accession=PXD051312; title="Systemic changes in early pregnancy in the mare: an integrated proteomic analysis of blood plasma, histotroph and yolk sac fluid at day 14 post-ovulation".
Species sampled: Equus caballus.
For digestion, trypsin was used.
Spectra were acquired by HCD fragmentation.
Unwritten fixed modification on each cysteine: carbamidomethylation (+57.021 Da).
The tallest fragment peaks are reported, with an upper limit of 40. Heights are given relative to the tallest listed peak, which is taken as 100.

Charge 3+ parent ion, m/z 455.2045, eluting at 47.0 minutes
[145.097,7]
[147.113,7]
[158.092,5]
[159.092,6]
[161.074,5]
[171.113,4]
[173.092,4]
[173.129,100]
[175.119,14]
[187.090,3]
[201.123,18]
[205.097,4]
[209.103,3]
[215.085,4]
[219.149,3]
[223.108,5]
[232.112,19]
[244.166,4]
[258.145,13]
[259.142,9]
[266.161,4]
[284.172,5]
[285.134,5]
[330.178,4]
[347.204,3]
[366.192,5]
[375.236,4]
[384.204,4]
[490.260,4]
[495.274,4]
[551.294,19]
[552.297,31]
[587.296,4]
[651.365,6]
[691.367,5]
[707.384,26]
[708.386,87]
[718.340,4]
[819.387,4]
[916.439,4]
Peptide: GMCVPTMMTAHK 90%
PTMs: only the fixed ones
Share of listed intensity explained: 8%
Cleavages seen: 6 of 11
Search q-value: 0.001
Precursor neutral mass: 1362.592 Da
Peak assignments: y(1) at 147.113 | a(2) at 161.074 | y(2) at 284.172 | y(8) at 916.439 | y(2)-H2O at 266.161 | y(5) at 587.296 | y(7) at 819.387 | y(6) at 718.340
Likely interfering peptide: SIGVGFATR, 2+, precursor 454.25. Ions: y(1) at 175.119 | b(2) at 201.123 | b(3) at 258.145 | y(3) at 347.204 | y(5) at 551.294 | y(7) at 707.384